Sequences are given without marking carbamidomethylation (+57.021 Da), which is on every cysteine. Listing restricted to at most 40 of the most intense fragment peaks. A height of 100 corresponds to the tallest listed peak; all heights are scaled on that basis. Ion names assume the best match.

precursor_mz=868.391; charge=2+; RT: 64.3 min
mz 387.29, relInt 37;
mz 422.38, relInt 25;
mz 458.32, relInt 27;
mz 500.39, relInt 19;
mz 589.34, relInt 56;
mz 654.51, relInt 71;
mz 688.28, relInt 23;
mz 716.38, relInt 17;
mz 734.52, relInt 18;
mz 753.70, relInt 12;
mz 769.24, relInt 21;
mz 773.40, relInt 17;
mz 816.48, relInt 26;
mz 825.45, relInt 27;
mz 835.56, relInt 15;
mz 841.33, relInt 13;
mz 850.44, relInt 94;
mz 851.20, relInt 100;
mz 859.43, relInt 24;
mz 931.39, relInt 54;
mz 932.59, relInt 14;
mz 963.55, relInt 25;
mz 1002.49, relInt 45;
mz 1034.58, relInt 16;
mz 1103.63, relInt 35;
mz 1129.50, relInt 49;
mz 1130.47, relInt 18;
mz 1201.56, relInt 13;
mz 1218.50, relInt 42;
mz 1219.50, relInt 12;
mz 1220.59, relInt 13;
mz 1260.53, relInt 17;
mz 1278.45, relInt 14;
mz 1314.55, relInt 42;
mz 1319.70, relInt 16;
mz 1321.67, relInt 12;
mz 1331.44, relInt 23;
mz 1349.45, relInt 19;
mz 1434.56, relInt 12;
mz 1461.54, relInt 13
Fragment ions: 387.29: y3 +SFK(+6.02), 458.32: y4 +A, 589.34: y5 +M, 688.28: y6 +V, 816.48: y7 +Q, 931.39: y8 +D, 1002.49: y9 +A, 1103.63: y10 +T, 1218.50: y11 +D, 1319.70: y12 +T, 1434.56: y13 +D, 753.70: y14^2 +A, 734.52: b7, 1278.45: b12, 1349.45: b13 +A, 1201.56: y11-17, 500.39: b5-18, 716.38: b7-18, 1129.50: b11-18, 1260.53: b12-18, 1331.44: b13-18, 1321.67: a13, 859.43: p-18^2, 932.59: y8 13C, 1219.50: y11 13C
Candidate peptides:
  ETADTDTADQVMASFK(+6.02), 0.99
Mods: a heavy SILAC label on K16
Formula: C65[13C]6H112N18O30S
Theoretical neutral mass: 1734.7714 Da
Share of listed intensity explained: 55%
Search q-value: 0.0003
From protein: Alpha-actinin-1 (Actn1, Q7TPR4)
Position in protein: 819-834
Species: Mus musculus
Measured neutral mass: 1734.767 Da

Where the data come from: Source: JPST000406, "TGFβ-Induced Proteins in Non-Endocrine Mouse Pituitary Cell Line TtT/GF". The sample was taken from Mus musculus. The digesting enzyme was trypsin. The instrument used was LTQ Orbitrap. Fragment m/z values are accurate only to about 0.5.